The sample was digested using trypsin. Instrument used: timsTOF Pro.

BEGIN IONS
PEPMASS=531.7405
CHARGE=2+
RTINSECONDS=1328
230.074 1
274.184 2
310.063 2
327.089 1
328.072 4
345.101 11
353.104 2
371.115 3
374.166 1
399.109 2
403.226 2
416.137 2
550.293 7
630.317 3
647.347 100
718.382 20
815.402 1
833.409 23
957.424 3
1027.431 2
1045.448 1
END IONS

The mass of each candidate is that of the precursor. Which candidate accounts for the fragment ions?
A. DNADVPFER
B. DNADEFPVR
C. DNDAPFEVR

Answer: C

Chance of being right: 99%
Identified fragments: 230.074: b2, 274.184: y2, 327.089: b3-H2O, 328.072: b3-NH3, 345.101: b3, 374.166: internal PFE, 399.109: b4-NH3, 403.226: y3, 416.137: b4, 550.293: y4, 630.317: y5-NH3, 647.347: y5, 718.382: y6, 815.402: y7-H2O, 833.409: y7